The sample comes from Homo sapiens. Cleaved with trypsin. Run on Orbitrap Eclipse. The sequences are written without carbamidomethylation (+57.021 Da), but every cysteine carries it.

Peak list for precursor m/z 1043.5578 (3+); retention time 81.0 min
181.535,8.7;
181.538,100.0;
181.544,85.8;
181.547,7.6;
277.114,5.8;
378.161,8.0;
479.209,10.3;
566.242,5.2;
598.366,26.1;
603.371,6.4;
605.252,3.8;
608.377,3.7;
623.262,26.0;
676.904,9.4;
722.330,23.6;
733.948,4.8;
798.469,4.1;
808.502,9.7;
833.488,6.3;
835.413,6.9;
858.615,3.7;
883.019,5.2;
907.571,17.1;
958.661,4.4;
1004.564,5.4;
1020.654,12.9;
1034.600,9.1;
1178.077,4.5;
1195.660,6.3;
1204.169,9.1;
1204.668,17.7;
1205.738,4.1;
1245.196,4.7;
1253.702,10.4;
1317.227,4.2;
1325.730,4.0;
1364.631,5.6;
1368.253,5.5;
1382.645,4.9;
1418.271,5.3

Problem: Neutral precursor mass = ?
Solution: Result 3127.652 Da; calc: (m/z − 1.00728) × 3.

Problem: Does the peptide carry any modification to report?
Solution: No modification to report.

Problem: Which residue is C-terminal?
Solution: Asparagine [N].

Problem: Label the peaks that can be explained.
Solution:
y3: 277.114
y4: 378.161
y5: 479.209
y6: 566.242
y7: 623.262
y8: 722.330
y9: 835.413
y14: 1364.631
b5: 598.366
b7: 808.502
b8: 907.571
b9: 1020.654
b11: 1205.738
b11^2+: 603.371
b12^2+: 676.904
b15^2+: 833.488
b16^2+: 883.019
b18^2+: 1004.564
b22^2+: 1204.169
b23^2+: 1253.702
b25^2+: 1325.730
y7-H2O: 605.252
b22-NH3^2+: 1195.660
b23-NH3^2+: 1245.196
b25-NH3^2+: 1317.227
b27-NH3^2+: 1418.271
internal PLVIGQ: 608.377
b22^2+ 13C: 1204.668

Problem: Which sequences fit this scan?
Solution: RIQSIPLVIGQFLEAVDQNTAIVGSTTGSN (99%)

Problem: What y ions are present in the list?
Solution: y3, y4, y5, y6, y7, y8, y9 and y14.

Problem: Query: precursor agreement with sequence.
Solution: The mass error is +0.1 ppm, as the calculated m/z is 1043.5577.